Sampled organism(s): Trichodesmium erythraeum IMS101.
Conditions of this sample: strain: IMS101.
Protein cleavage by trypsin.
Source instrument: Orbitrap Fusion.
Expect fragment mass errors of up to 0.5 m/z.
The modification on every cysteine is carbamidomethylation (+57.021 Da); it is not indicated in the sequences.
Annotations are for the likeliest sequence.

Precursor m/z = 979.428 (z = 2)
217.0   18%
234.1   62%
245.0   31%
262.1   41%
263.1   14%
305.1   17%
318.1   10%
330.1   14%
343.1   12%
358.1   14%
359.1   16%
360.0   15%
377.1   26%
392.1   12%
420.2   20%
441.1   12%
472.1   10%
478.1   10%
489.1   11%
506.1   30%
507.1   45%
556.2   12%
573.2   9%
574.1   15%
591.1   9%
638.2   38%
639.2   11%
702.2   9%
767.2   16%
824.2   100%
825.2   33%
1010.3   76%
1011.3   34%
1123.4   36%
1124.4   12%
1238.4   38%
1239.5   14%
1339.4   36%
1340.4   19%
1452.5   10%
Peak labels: 234.1 -> a2; 245.0 -> b2-NH3; 262.1 -> b2; 305.1 -> y3; 359.1 -> b3-H2O; 377.1 -> b3; 420.2 -> y4; 478.1 -> a4; 489.1 -> b4-NH3 or y5-H2O; 506.1 -> b4; 507.1 -> y5; 591.1 -> a5; 638.2 -> y6; 639.2 -> y6 iso1; 702.2 -> b6-H2O; 767.2 -> y7; 824.2 -> y8; 825.2 -> y8 iso1; 1010.3 -> y9; 1011.3 -> y9 iso1; 1123.4 -> y10; 1124.4 -> y10 iso1; 1238.4 -> y11; 1239.5 -> y11 iso1; 1339.4 -> y12; 1340.4 -> y12 iso1; 1452.5 -> y13
Peptide: NFDELTDLWGEMSDSAK
Est. probability: 0.99
Mods: none
Chemical formula: C84H124N20O32S
Monoisotopic mass: 1956.8411 Da
Cleavages seen: 13 of 16
Protein: VWFA domain-containing protein (Tery_3508, Q10YS6)
Residues: 165-181
Observed mass: 1956.841 Da
Stretches of unproven order: N1-F2, S15-K17